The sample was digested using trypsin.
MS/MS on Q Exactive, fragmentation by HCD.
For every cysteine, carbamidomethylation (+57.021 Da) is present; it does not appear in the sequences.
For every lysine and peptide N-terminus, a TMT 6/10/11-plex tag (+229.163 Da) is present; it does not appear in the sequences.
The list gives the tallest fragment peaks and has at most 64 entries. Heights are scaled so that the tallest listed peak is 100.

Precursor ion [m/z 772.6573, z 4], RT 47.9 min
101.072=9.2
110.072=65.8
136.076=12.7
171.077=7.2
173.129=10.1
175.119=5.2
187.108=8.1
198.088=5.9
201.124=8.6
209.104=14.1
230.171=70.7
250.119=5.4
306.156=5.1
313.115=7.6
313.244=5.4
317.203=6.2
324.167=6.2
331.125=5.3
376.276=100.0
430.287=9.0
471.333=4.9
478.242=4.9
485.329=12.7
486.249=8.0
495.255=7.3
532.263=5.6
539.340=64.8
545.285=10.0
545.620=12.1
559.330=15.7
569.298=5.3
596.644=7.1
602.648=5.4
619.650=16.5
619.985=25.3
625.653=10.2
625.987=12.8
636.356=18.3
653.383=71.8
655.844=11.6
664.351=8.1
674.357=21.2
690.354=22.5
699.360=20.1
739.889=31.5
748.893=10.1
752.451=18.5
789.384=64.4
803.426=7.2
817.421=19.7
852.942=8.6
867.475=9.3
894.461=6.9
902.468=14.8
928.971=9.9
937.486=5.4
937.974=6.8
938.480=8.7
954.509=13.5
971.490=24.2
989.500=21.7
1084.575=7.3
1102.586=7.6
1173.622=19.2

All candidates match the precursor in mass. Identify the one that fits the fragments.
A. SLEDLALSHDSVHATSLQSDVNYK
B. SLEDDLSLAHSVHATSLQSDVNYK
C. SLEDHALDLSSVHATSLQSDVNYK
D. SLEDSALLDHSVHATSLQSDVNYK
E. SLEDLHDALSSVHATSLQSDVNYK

B fits best.

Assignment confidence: high
Fragment ions: {"y1": 376.276, "y2": 539.340, "y3": 653.383, "y4": 752.451, "y5": 867.475, "y6": 954.509, "b1": 317.203, "b2": 430.287, "b3": 559.330, "b4": 674.357, "b5": 789.384, "b6": 902.468, "b7": 989.500, "b8": 1102.586, "b9": 1173.622, "b10²⁺": 655.844, "b11²⁺": 699.360, "b12²⁺": 748.893, "b13²⁺": 817.421, "b13³⁺": 545.285, "b14²⁺": 852.942, "b15³⁺": 602.648, "y3-NH3": 636.356, "y6-NH3": 937.486, "b7-H2O": 971.490, "b8-H2O": 1084.575, "b11-H2O²⁺": 690.354, "b12-H2O²⁺": 739.889, "b15-H2O²⁺": 894.461, "b16-H2O²⁺": 937.974, "int LS-CO": 173.129, "int SV": 187.108, "int LS": 201.124, "int AH": 209.104, "int HSV-H2O": 306.156, "int QSD-H2O": 313.115, "int HSV": 324.167, "int QSD": 331.125, "Q immonium": 101.072, "H immonium": 110.072, "Y immonium": 136.076, "cleaved tag": 230.171, "b13³⁺ isotope": 545.620, "b16-H2O²⁺ isotope": 938.480}